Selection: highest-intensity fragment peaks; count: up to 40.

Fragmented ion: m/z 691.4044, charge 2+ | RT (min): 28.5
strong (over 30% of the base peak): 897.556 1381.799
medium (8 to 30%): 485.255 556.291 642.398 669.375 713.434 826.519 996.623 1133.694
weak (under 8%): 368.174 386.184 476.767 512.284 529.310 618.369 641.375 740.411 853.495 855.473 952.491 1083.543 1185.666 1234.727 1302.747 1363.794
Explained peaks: 1381.80 (prec) | 897.56 (y9) | 1133.69 (y11) | 713.43 (y7) | 826.52 (y8) | 996.62 (y10) | 556.29 (b5) | 669.38 (b6) | 642.40 (y6) | 485.26 (b4) | 529.31 (y5) | 386.18 (b3) | 740.41 (b7) | 853.50 (b8) | 1234.73 (y12) | 368.17 (b3-H2O) | 512.28 (y5-NH3)
Matches: {"FTHVALALPTVGR": "99%"}
Modified residues: none
Calculated mass: 1380.7878 Da
Error: +4.7 ppm
Order not fixed by the main ion series: P9-R13

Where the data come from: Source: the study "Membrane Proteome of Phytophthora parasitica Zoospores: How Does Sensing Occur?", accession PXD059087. Organism of origin: Phytophthora nicotianae. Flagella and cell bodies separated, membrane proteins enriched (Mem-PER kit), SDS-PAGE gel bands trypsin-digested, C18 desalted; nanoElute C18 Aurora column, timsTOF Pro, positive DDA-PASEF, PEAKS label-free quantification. The sample: material: zoospore flagella membrane fraction; time: zoospore stage; medium: V8 liquid medium, then 2% water agar for 7 days, zoospores released in water; extract: membrane-enriched (Mem-PER), SDS-PAGE gel band in-gel tryptic digest. Proteins were subjected to digestion with trypsin. Tandem mass spectra were obtained on timsTOF Pro.